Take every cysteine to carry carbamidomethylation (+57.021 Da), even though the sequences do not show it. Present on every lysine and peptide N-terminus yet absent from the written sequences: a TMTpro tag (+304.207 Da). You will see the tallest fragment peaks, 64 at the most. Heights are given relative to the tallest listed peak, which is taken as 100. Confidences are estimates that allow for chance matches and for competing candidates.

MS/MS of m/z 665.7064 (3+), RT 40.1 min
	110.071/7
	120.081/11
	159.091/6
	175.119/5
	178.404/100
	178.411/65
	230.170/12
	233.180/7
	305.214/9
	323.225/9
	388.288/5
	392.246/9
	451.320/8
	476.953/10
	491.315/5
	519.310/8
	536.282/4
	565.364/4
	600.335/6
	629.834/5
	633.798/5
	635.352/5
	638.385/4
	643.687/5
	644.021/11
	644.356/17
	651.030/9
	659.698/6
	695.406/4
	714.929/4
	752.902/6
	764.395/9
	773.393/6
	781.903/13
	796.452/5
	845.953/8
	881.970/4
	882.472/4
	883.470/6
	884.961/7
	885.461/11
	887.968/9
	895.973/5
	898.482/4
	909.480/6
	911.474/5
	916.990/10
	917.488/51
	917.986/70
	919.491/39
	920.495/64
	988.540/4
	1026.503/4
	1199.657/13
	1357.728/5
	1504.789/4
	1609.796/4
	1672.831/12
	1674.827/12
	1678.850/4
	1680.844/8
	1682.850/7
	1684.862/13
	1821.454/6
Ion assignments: 451.320 -> y1 +K, 565.364 -> y2 +N, 1199.657 -> y8, 600.335 -> y8++, 1357.728 -> y10 +GT, 1504.789 -> y11 +F, 752.902 -> y11++, 392.246 -> b1 +S, 491.315 -> b2 +V, 638.385 -> b3 +F, 695.406 -> b4 +G, 796.452 -> b5 +T, 659.698 -> prec-H2O+++, 120.081 -> immonium F, 305.214 -> cleaved tag
Proposed sequence: SVFGTPTLETANK plus a sodium ion in place of a proton (+21.982 Da), site not determined, 40%
Neutral mass: 1994.097 Da

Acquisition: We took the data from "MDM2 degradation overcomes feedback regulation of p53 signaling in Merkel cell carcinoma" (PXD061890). Organism(s): Homo sapiens. Enzyme used for proteolysis: trypsin. Spectra were recorded on Orbitrap Fusion Lumos using HCD fragmentation.